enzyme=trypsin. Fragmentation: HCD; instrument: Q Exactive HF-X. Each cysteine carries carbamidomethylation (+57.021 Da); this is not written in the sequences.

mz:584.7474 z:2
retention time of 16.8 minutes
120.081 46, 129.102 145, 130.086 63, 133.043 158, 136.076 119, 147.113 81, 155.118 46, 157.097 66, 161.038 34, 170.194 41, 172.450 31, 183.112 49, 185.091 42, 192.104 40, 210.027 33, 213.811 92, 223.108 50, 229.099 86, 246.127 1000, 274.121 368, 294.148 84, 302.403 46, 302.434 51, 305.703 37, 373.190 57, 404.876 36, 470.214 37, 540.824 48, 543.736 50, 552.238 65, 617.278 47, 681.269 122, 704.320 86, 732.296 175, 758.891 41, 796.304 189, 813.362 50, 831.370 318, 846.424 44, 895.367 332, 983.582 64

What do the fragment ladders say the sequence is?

The precursor m/z of 584.7474 at charge 2+ translates to a neutral mass of 1167.480 Da.

y-ion ladder, read starting at the C-terminus, from H2O plus a proton (19.018):
y1 147.113: +128.095 = K
y2 294.148: +147.035 = M(+15.99)
y4 552.238: +258.090 = possibly E + E
y5 681.269: +129.031 = E
y6 796.304: +115.035 = D
y7 895.367: +99.063 = V
Last y ion to whole peptide (MH+): 273.12 = tentatively C(+57.02) + L/I, or S + W, order unknown

b ladder, starting at 1.007 for a proton, read from the N-terminus:
b2 274.121: +273.114 = tentatively C(+57.02) + L/I, or S + W, order unknown
b3 373.190: +99.069 = V

That gives (273.114 Da)VDE(258.090 Da)M(ox)K; these steps do not settle the rest.

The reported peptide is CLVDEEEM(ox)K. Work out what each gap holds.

- C(cam)L: calculated 273.115, observed 273.114
- EE: calculated 258.085, observed 258.090
The peptide's calculated mass is 1167.479 Da.

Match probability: 0.99
Fragment annotation:
y1-H2O 129.102
y1-NH3 130.086
a1 133.043
y1 147.113
a2 246.127
b2 274.121
y2 294.148
b3 373.190
b4-H2O 470.214
y4 552.238
y5-CH4SO 617.278
y5 681.269
y6 796.304
y7-CH4SO 831.370
y7 895.367